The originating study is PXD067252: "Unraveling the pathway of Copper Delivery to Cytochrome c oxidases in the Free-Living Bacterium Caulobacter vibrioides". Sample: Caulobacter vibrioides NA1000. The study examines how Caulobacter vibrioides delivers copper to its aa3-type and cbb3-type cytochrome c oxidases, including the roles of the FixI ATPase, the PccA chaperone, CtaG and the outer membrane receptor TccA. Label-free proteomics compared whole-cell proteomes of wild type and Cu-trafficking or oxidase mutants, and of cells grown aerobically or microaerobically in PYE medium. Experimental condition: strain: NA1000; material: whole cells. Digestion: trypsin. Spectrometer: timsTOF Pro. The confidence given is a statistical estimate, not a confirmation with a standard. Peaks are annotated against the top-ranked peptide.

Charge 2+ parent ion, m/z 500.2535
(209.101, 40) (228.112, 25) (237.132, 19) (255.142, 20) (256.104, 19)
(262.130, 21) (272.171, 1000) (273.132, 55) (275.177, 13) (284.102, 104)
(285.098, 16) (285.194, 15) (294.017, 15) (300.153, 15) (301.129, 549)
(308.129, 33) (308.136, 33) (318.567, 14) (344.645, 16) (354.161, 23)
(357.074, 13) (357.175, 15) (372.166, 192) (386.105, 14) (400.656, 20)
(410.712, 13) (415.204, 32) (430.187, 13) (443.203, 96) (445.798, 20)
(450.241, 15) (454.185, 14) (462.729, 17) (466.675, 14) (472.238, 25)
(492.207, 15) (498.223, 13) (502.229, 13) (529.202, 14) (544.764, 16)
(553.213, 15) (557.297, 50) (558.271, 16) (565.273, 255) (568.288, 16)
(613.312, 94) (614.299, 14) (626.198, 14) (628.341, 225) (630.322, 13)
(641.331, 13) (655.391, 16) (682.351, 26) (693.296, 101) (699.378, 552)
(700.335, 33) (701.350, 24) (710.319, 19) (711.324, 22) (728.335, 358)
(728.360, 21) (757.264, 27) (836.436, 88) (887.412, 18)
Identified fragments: 209.10 internal-HA; 255.14 y2-17; 272.17 y2; 273.13 a2; 301.13 b2; 357.18 internal-AGLD; 372.17 b3; 443.20 b4; 613.31 b6; 628.34 y6; 682.35 y7-17; 699.38 y7; 700.34 a7; 710.32 b7-18; 728.34 b7; 836.44 y8
Interpretation: YHAAGLDPR 0.99
Modified residues: none
Chemical formula: C44H66N14O13
Calculated mass: 998.4934 Da
Explained intensity: 72%
Backbone bonds with an ion: 6 of 8
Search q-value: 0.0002
Neutral mass: 998.492 Da
Peptide ends: one end was not made by the enzyme